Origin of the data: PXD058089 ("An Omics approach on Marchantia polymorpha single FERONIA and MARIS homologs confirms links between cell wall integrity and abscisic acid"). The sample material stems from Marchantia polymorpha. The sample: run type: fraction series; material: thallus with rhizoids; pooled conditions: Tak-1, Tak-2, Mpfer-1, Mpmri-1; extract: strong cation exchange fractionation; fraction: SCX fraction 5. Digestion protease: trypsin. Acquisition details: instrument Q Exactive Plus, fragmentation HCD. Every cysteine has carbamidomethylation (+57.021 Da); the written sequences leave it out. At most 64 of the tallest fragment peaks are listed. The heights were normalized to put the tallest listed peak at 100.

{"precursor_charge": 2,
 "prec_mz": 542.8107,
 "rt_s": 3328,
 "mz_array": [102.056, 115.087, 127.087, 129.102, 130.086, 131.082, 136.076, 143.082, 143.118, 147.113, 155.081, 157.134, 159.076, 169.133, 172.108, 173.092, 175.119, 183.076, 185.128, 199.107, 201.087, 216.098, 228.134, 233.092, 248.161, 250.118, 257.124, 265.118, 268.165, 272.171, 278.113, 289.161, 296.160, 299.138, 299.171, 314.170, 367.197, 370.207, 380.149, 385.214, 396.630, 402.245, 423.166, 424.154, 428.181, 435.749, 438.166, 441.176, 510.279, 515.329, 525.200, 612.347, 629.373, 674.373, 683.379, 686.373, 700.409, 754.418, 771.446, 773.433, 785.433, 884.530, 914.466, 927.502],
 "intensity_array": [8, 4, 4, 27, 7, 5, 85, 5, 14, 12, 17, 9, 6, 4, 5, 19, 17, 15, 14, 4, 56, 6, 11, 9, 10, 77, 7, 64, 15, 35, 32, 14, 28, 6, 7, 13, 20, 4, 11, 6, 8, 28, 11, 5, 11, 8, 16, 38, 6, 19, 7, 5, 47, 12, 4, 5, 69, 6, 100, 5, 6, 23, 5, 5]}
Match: EAIAANIINR
ID confidence: confident, 99%
Not ruled out: -
Calculated mass: 1083.6037 Da | Error: +2.9 ppm | Cleavages seen: 8 of 9
Fragment assignments: 102.06 [a1+], 115.09 [internal AA-CO], 143.08 [internal AA], 157.13 [internal AI-CO], 173.09 [a2+], 175.12 [y1+], 183.08 [b2-H2O+], 185.13 [internal AI], 201.09 [b2+], 228.13 [internal NI], 257.12 [internal AAN], 289.16 [y2+], 296.16 [b3-H2O+], 299.17 [internal ANI], 314.17 [b3+], 367.20 [b4-H2O+], 370.21 [internal IAAN], 402.25 [y3+], 515.33 [y4+], 612.35 [y5-NH3+], 629.37 [y5+], 700.41 [y6+], 754.42 [y7-NH3+], 771.45 [y7+], 884.53 [y8+]